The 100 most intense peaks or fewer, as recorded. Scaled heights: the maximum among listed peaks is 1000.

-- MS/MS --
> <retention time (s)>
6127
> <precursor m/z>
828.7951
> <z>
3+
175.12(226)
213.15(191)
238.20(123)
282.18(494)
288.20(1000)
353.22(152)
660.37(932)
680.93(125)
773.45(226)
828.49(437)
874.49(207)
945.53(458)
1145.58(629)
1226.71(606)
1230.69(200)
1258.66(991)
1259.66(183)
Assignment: LSVDSDRTATVLPALATLGISDLR (confidence 90%)
Modifications: none; Calculated monoisotopic mass: 2483.3595 Da; Mass error: +1.6 ppm; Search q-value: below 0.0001; Neutral mass: 2483.363 Da; Order not shown by the fragments: L1-V11, P13-L15, A16-T17, G19-D22
Ion assignments:
y2 288.20
b12 1258.66
y6 660.37
b11 1145.58
y12 1226.71
b3-H2O 282.18
y9 945.53
y7 773.45
y1 175.12
b12 isotope 1259.66
int. PALA 353.22

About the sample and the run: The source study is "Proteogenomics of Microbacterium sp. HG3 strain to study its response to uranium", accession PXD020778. Material from Microbacterium sp. was analysed. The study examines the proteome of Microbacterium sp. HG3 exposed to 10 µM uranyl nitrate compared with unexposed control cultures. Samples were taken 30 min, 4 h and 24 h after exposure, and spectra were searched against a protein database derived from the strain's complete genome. Sample details: strain: HG3. Enzyme used for proteolysis: trypsin. What were the spectra measured on? Q Exactive HF.